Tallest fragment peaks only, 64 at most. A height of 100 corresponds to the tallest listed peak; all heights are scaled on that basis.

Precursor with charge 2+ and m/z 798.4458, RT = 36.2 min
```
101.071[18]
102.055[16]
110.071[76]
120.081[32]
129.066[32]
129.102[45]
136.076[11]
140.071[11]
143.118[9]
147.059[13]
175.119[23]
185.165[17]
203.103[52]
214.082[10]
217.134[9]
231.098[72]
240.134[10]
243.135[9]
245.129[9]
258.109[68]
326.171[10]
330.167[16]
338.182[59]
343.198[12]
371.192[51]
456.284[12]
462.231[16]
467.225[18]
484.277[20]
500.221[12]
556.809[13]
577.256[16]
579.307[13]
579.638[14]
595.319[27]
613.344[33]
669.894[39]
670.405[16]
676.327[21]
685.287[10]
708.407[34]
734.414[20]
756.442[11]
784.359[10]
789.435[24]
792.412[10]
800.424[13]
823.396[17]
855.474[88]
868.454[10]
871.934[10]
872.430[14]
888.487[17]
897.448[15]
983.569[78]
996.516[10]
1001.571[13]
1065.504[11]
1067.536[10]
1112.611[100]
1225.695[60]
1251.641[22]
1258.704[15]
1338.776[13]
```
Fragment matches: y1 at 175.119 | y2 at 338.182 | y3 at 467.225 | y4 at 595.319 | y5 at 708.407 | y6 at 855.474 | y7 at 983.569 | y8 at 1112.611 | y8^2 at 556.809 | y9 at 1225.695 | y10 at 1338.776 | y10^2 at 669.894 | y11^2 at 734.414 | b2 at 129.066 | b3 at 258.109 | b4 at 371.192 | b5 at 484.277 | b8 at 888.487 | b9 at 1001.571 | b11 at 1258.704 | a2 at 101.071 | a4 at 343.198 | a5 at 456.284 | parent-18^2 at 789.435 | internal EL at 243.135 | E immonium at 102.055 | F immonium at 120.081 | Y immonium at 136.076
Peptide matches:
  GAELLEKFLKEYR [0.99]
PTMs: none
Formula: C74H118N18O21
Calculated monoisotopic mass: 1594.8719 Da
Mass error: +3.2 ppm
Bond coverage: 11 of 12
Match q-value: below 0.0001
Source protein: Tetratricopeptide TPR_2 repeat protein (Amuc_0544, B2UP12)
Precursor neutral mass: 1594.877 Da
Residues whose order the peaks leave open: G1-A2

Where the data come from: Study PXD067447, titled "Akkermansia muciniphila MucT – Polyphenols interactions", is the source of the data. The sample was prepared from Akkermansia muciniphila ATCC BAA-835. Sample details: strain: MucT (ATCC BAA-835); material: cells; medium: basal medium; treatment: vehicle control; time: 21 h. The proteins underwent trypsin digestion. Fragmentation by HCD; spectra measured on Orbitrap Exploris 480.